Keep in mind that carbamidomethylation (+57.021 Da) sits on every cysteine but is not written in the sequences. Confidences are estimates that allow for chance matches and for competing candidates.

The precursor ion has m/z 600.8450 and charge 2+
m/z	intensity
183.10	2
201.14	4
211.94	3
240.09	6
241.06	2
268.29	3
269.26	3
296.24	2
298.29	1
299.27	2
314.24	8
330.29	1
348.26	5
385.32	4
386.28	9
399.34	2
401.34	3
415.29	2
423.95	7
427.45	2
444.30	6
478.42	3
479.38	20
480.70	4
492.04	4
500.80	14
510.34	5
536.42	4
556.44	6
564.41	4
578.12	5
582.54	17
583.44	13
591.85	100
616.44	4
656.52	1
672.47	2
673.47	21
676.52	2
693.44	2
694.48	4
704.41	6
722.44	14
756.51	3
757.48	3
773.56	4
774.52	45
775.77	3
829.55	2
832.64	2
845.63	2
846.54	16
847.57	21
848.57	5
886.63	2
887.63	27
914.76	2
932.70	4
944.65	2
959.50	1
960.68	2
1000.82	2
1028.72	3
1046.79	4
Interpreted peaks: 183.10: b2-H2O+; 201.14: b2+; 269.26: y2+; 296.24: b3-H2O+; 314.24: b3+; 399.34: a4+; 427.45: b4+; 444.30: y8++; 479.38: y4+; 500.80: y9++; 510.34: b5-H2O+; 536.42: y10++; 591.85: precursor-H2O++; 616.44: y5+; 673.47: y6+; 694.48: a7+; 704.41: b7-H2O+; 722.44: b7+; 756.51: y7-H2O+; 774.52: y7+; 887.63: y8+; 932.70: b9+; 1028.72: b10-H2O+
Sequences that fit: {"EAIITGHPINK(+8.01)": "99%"}
PTMs: a heavy SILAC label on K11
Calculated monoisotopic mass: 1199.6754 Da
Precursor error: +0.1 ppm
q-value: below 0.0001
Species: Staphylococcus aureus
Measured neutral mass: 1199.675 Da
Residues whose order the peaks leave open: P8-I9, N10-K11

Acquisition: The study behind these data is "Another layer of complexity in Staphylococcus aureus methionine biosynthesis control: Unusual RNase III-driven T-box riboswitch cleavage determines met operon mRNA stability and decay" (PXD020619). The analysed material came from Staphylococcus aureus subsp. aureus str. Newman. Recorded for this sample: strain: Newman; material: cells; medium: chemically defined medium without methionine; treatment: methionine addition after methionine deprivation; dose: 10 mM methionine. Peptides were produced with trypsin as the protease. Fragments were measured at unit resolution, so match them within 0.5 m/z.